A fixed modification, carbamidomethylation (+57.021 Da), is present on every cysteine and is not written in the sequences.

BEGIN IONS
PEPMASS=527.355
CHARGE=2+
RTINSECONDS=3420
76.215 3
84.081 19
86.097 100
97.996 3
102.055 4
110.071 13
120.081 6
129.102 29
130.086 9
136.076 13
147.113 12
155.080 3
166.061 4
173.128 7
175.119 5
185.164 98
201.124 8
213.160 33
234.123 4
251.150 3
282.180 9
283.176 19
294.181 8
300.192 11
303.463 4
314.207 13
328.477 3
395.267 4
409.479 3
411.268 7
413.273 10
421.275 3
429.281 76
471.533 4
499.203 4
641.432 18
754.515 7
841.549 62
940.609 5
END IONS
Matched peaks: 147.113 = y1 | 429.281 = y4 | 641.432 = y6 | 754.515 = y7 | 841.549 = y8 | 421.275 = y8 2+ | 940.609 = y9 | 213.160 = b2 | 300.192 = b3 | 413.273 = b4 | 129.102 = y1-H2O | 130.086 = y1-NH3 | 411.268 = y4-H2O | 282.180 = b3-H2O | 395.267 = b4-H2O | 185.164 = a2 | 155.080 = internal PG | 173.128 = internal SL-CO | 201.124 = internal SL | 283.176 = internal PGK | 314.207 = internal SLL | 84.081 = imm K-NH3 | 86.097 = imm L/I
ID: IVSLLVPGKK
Est. probability: 0.99
Molecular formula: C50H92N12O12 | Calculated monoisotopic mass: 1052.6958 Da | Explained intensity: 87% | Source protein: ATP-dependent protease ATPase subunit HslU (hslU, A0ABM5LW89) | Protein positions: 133-142 | Species: Bacillus atrophaeus | Measured neutral mass: 1052.695 Da | Stretches of unproven order: L5-V6, P7-K9

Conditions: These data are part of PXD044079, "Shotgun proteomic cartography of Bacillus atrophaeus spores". The origin of the sample is Bacillus atrophaeus ATCC 9372. The sample: strain: ATCC 9372; material: spores; extract: SDS-PAGE single band, trypsin digest. Enzyme: trypsin. For these measurements the instrument was Q Exactive HF.